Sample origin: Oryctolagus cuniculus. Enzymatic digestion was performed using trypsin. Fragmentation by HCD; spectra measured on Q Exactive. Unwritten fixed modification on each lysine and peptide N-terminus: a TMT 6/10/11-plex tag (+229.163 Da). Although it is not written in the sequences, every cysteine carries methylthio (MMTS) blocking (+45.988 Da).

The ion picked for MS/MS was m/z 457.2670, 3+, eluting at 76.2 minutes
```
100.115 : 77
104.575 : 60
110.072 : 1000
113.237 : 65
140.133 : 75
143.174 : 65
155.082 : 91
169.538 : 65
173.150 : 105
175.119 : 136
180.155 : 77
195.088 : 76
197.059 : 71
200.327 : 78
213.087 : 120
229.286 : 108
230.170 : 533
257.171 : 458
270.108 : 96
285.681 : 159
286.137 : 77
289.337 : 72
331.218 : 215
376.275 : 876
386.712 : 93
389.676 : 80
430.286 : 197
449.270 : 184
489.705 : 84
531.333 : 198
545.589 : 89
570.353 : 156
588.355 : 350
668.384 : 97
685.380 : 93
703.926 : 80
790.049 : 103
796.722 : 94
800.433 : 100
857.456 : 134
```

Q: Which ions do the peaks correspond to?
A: y1 at 376.275, y2^2+ at 257.171, y3 at 570.353, y3^2+ at 285.681, y4 at 685.380, b1 at 331.218, b2 at 430.286, b3 at 531.333, b4 at 588.355, b6 at 800.433, b7 at 857.456, internal GP at 155.082, internal GH at 195.088, internal PD at 213.087, internal GPD at 270.108, Imm-H at 110.072, cleaved tag at 230.170

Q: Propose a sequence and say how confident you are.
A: TVTGPDGHK (99%)

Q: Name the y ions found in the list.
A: y1, y2, y3 and y4.

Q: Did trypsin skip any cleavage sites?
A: No missed sites.

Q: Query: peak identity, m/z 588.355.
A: m/z 588.355 is assigned as b4, that is, the first 4 residues (TVTG), charge 1+.

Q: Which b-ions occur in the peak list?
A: b1, b2, b3, b4, b6 and b7.